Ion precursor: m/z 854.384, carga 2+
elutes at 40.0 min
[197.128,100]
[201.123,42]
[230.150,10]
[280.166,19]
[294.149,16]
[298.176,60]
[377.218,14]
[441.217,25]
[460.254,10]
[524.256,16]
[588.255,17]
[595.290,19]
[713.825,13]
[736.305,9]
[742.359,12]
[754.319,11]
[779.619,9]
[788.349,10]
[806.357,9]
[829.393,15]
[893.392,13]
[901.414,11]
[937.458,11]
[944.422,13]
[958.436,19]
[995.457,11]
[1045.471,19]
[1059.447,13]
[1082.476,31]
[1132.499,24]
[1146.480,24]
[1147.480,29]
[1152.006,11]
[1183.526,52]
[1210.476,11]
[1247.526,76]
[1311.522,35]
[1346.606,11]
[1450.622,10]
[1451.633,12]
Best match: SLPVTSDDSFAM[+15.9949]FM[+15.9949]K
Confidence: 99%
Modified residues: oxidation on M12 and oxidation on M14
Elemental formula: C74H114N16O26S2
Monoisotopic mass: 1706.7532 Da
Share of listed intensity explained: 57%
From protein: Oxidoreductase, Gfo/Idh/MocA family (CT0373, Q8KFF4)
Protein positions: 220-234
Observed mass: 1706.753 Da
Fragment annotation: 201.123 b_2 | 230.150 y_2-64 | 280.166 b_3-18 | 294.149 y_2 | 298.176 b_3 | 377.218 y_3-64 | 441.217 y_3 | 524.256 y_4-64 | 588.255 y_4 | 595.290 y_5-64 | 742.359 y_6-64 | 754.319 y_13^2 | 806.357 y_6 | 829.393 y_7-64 | 893.392 y_7 | 944.422 y_8-64 | 1059.447 y_9-64 | 1146.480 y_10-64 | 1147.480 y_10-64 13C | 1210.476 y_10 | 1247.526 y_11-64 | 1311.522 y_11

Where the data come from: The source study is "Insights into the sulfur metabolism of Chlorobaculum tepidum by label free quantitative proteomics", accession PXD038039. The sample was taken from Chlorobaculum tepidum TLS. Sample conditions: material: extracellular sulfur globules; time: 40 hours post incubation. Peptides were produced with trypsin as the protease. Spectra were acquired by HCD fragmentation.